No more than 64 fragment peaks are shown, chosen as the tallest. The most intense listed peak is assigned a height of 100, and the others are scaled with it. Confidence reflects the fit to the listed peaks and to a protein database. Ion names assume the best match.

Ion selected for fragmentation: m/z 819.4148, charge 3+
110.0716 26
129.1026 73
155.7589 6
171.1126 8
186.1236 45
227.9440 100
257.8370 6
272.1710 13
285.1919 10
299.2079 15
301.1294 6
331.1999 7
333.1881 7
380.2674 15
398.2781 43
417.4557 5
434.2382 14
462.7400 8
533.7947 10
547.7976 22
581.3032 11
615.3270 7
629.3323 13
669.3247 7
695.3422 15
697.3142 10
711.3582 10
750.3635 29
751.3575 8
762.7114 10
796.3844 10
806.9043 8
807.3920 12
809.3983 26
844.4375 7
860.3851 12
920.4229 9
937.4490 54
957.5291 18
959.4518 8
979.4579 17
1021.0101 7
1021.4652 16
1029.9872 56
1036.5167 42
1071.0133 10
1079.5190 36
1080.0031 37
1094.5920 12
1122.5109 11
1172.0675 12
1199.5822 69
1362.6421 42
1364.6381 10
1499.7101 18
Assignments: y3+ +SAR = 333.1881, y4+ +T = 434.2382, y5+ +F = 581.3032, y6+ +N = 695.3422, y7+ +N = 809.3983, y8+ +Q = 937.4490, y9+ +V = 1036.5167, y10+ +Y = 1199.5822, y11+ +Y = 1362.6421, y12+ +H = 1499.7101, y12++ = 750.3635, y13++ +L = 806.9043, y16++ +SEE = 979.4579, y17++ +T = 1029.9872, y18++ +V = 1079.5190, y19+++ +K = 762.7114, y20++ +G = 1172.0675, b2+ +IG = 171.1126, b3+ +K = 299.2079, b4+ +V = 398.2781, b8+ = 844.4375, b9+ +L = 957.5291, b10+ +H = 1094.5920, b10++ = 547.7976, b11++ +Y = 629.3323, y8-NH3+ = 920.4229, y17-NH3++ = 1021.4652, y18-NH3++ = 1071.0133, b4-H2O+ = 380.2674, internal GK = 186.1236, internal GKV = 285.1919, internal HY = 301.1294, H immonium = 110.0716
Best match: IGKVTSEELHYYVQNNFTSAR
How sure: confident
Lower-ranked matches: none
Modifications: none
Chemical formula: C109H166N30O35
Calculated monoisotopic mass: 2455.2132 Da
Share of listed intensity explained: 66%
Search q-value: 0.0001
Protein match: Cytochrome b-c1 complex subunit 2, mitochondrial (LOC101707508, G5BV89)
Neutral mass: 2455.223 Da
Order taken from the database: S6-E8, S19-R21

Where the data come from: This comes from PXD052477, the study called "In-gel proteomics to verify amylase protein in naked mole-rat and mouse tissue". Species in the dataset: Mus musculus and Heterocephalus glaber. Digestion: trypsin. Fragmentation was carried out by HCD, with Orbitrap Exploris 480 as the instrument.